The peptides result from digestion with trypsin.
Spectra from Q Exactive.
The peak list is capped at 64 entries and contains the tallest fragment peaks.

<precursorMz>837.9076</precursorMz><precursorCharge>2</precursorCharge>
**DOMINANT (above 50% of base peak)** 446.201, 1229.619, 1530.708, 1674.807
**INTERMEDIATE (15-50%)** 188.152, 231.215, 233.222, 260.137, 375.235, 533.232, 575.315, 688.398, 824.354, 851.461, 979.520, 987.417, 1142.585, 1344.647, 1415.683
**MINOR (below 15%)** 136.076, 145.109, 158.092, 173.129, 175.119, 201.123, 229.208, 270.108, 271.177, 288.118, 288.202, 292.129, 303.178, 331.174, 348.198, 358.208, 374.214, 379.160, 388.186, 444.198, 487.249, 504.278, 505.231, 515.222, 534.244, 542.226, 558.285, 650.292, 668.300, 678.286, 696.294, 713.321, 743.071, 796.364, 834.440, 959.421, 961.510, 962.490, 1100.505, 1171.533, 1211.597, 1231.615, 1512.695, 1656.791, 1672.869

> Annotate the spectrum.
175.119: y(1) +R | 288.202: y(2) +I | 375.235: y(3) +S | 504.278: y(4) +E | 575.315: y(5) +A | 688.398: y(6) +L | 851.461: y(7) +Y | 979.520: y(8) +Q | 1142.585: y(9) +Y | 1229.619: y(10) +S | 1344.647: y(11) +D | 1415.683: y(12) +A | 260.137: b(1) +(itraq4)-D | 331.174: b(2) +A | 446.201: b(3) +D | 533.232: b(4) +S | 696.294: b(5) +Y | 824.354: b(6) +Q | 987.417: b(7) +Y | 1100.505: b(8) +L | 1171.533: b(9) +A | 158.092: y(1)-NH3 | 271.177: y(2)-NH3 | 358.208: y(3)-NH3 | 487.249: y(4)-NH3 | 558.285: y(5)-NH3 | 834.440: y(7)-NH3 | 961.510: y(8)-H2O | 962.490: y(8)-NH3 | 1211.597: y(10)-H2O | 515.222: b(4)-H2O | 678.286: b(5)-H2O | 303.178: a(2) | 668.300: a(5) | 796.364: a(6) | 959.421: a(7) | 1674.807: precursor | 173.129: int. SI-CO | 201.123: int. SI | 270.108: int. AES-H2O | 288.118: int. AES | 292.129: int. YQ | 379.160: int. SYQ | 542.226: int. SYQY | 136.076: immonium Y | 145.109: intact tag

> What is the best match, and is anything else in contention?
(itraq4)-DADSYQYLAESIR (99%)

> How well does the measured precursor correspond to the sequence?
The error is -0.7 ppm, given a calculated m/z of 837.9082.

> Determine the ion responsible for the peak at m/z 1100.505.
The peak at m/z 1100.505 is the ion b(8), which here means the first 8 residues (DADSYQYL), charge 1+.

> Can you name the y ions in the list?
y1, y2, y3, y4, y5, y6, y7, y8, y9, y10, y11 and y12.